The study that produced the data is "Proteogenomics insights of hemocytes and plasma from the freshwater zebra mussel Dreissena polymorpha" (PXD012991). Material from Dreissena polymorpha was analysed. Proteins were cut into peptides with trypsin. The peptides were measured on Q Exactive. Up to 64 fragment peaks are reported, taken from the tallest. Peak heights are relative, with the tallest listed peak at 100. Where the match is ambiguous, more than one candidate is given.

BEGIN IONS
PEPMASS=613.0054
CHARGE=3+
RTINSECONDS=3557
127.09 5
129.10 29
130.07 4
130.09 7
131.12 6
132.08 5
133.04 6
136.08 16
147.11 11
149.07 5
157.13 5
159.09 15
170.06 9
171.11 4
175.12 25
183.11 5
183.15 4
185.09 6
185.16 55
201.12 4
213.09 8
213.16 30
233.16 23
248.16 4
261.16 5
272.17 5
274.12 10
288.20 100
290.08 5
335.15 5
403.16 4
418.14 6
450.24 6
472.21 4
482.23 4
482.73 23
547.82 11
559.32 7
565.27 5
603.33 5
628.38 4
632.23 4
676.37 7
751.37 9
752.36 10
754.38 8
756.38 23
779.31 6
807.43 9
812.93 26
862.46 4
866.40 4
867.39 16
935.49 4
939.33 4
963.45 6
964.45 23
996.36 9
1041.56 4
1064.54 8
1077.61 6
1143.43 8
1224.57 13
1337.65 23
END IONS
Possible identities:
1) IVLC[+57.0215]EQPILPDRDIR: almost certain
Molecular formula: C80H137N23O24S
Explained intensity: 47%
Cleavages seen: 7 of 14
Protein: HotDog ACOT-type domain-containing protein (DPMN_133190, A0A9D4FXF1)
Order not shown by the fragments: E5-Q6, P7-D13
Assignments: y1 +R (175.12); y2 +I (288.20); y9 2+ (547.82); y11 2+ +EQ (676.37); y12 2+ +C[+57.0215] (756.38); y13 2+ +L (812.93); y14 2+ +V (862.46); b2 +IV (213.16); y6-NH3 (754.38); y9-NH3 (1077.61); y10-NH3 2+ (603.33); a2 (185.16); internal PD-CO (185.09); internal PD (213.09); internal LC[+57.0215] (274.12); internal C[+57.0215]E (290.08); internal LC[+57.0215]E (403.16); internal C[+57.0215]EQ (418.14); imm(C(cam)) (133.04)
Apparently also in the isolation window: LFPDSVDAMTK, 2+, precursor 612.30. Ions: y1 (147.11); y2 (248.16); b2 (261.16); y4 (450.24); y7 (751.37); y8 (866.40); y9 (963.45)